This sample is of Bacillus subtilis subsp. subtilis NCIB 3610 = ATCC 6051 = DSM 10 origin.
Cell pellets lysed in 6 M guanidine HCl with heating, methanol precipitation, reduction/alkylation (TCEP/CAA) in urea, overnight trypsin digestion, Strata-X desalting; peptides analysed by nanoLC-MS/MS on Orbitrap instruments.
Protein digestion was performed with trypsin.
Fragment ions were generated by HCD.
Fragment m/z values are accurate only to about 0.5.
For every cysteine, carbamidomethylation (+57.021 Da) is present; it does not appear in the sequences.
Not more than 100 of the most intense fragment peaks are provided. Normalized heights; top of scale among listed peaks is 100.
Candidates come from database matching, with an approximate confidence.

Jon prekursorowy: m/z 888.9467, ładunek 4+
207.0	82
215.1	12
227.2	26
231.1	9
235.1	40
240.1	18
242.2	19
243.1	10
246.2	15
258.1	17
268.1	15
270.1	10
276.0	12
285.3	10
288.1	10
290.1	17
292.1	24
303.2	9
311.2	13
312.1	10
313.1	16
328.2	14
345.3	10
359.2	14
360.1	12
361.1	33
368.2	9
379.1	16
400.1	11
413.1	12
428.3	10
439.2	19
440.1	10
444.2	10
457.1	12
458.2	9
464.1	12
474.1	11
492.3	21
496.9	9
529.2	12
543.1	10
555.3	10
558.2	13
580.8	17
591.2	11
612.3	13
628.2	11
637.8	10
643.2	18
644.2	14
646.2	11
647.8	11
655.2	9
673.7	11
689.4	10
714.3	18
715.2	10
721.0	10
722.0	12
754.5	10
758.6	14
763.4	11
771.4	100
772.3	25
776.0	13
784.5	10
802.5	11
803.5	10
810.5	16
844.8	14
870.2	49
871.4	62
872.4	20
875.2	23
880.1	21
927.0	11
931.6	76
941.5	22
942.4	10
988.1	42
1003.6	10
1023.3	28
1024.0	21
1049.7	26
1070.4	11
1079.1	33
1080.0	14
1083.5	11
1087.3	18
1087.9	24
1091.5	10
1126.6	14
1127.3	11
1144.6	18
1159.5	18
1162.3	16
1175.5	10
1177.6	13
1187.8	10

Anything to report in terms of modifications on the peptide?
None.

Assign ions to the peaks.
y2 +AR: 246.2
y3 +L: 359.2
y5 +GL: 529.2
y6 +N: 643.2
y7 +A: 714.3
y8 +G: 771.4
y9 +V: 870.2
y10 +A: 941.5
b2 +IL: 227.2
b3 +T: 328.2
b4 +E: 457.1
b5 +T: 558.2
b6 +P: 655.2
b14++: 784.5
b21++: 1126.6
b22++ +A: 1162.3
b24+++ +CE: 871.4
b4-H2O: 439.2
y7 isotope: 715.2
y8 isotope: 772.3
y10 isotope: 942.4

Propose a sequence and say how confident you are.
1. ILTETPGTYHHSVMVANLSEAACEAVGANGLLAR (99%)

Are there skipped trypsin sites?
The peptide contains none.

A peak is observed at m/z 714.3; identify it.
The peak at m/z 714.3 comes from y7, that is, the last 7 residues (ANGLLAR), charge 1+.

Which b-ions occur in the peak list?
b2, b3, b4, b5, b6, b14, b21, b22 and b24.